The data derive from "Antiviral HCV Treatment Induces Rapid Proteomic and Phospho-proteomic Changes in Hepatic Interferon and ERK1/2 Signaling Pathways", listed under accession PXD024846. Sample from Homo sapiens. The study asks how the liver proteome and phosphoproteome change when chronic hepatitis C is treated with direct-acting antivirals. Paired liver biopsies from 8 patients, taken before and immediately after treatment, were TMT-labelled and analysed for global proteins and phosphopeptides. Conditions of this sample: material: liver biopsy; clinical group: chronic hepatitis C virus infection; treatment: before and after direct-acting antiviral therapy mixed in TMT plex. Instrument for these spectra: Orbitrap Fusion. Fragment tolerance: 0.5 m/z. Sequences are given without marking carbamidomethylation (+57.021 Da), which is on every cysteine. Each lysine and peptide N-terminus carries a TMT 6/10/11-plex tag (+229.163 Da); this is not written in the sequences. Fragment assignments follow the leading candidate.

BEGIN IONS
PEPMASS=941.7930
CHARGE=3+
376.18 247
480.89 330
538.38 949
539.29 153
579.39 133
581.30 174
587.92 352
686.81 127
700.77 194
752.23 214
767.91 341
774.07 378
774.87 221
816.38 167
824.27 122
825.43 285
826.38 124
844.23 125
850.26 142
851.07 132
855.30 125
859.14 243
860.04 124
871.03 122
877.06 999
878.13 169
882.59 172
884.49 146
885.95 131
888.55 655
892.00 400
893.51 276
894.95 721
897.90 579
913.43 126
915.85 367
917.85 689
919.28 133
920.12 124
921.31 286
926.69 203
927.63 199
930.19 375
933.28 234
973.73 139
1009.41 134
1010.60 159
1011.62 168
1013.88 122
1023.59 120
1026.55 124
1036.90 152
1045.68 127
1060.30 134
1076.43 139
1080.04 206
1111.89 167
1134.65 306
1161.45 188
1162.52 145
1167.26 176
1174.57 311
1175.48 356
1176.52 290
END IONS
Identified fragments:
376.18	y1 +K
752.23	y4 +NFD
1009.41	y7 +AGE
825.43	y12++
480.89	b4++
538.38	b5++ +D
1174.57	b6 +V
587.92	b6++
774.07	b9++ +PQF
824.27	b10++ +T
1167.26	b16++
859.14	b11-H3PO4++
1175.48	b17-H3PO4++
Peptide call: EKEDDVPQFTS(ph)AGENFDK (prob. 0.95)
Modifications: phosphorylation on S11
Molecular formula: C112[13C]12H191N25[15N]3O44P
Mass error: -1.7 ppm
From protein: Cytosol aminopeptidase (LAP3, P28838)
Organism: Homo sapiens
Neutral mass: 2822.357 Da
Stretches of unproven order: E1-D4, P7-F9, A12-E14, N15-F16